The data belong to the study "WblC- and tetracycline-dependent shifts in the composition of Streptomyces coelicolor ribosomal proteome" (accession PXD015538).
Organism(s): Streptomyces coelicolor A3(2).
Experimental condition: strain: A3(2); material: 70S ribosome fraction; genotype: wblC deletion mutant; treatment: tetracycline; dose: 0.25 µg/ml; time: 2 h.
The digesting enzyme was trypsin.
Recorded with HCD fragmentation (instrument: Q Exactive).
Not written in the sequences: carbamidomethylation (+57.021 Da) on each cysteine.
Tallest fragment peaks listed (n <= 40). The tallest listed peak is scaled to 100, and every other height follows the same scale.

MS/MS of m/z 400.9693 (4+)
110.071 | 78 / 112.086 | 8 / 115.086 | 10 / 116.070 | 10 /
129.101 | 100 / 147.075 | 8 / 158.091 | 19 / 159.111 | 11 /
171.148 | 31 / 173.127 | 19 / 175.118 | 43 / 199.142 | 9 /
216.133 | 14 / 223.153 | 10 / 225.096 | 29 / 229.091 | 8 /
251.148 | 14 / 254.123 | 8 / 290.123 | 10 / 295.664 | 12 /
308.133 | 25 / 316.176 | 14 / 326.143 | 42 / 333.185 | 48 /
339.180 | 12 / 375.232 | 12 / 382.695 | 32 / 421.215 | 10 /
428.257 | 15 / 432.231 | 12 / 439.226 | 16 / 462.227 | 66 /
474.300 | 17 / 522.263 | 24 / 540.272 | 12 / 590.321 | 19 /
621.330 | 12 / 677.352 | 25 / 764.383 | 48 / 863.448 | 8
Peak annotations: immonium H (110.071), immonium R-NH3 (112.086), y1-NH3 (158.091), internal VV-CO (171.148), y1 (175.118), internal VV (199.142), internal SK (216.133), internal HI-CO (223.153), internal SH (225.096), internal HI (251.148), y5++ (295.664), b3-H2O (308.133), b3 (326.143), y3 (333.185), y6++ (339.180), y7++ (382.695), b4-H2O (421.215), y8++ (432.231), b4 (439.226), y4 (462.227), b5-H2O (522.263), b5 (540.272), y5 (590.321), b6-H2O (621.330), y6 (677.352), y7 (764.383), y8 (863.448)
Best hit: TSHITVVVSSKEGTR (prob. 99%)
PTMs: none; Monoisotopic mass: 1599.8580 Da; Mass error: -6.2 ppm; Share of listed intensity explained: 74%; From protein: Large ribosomal subunit protein uL22 (rplV, Q9L0D5); Residues: 101-115; Taxon: Streptomyces coelicolor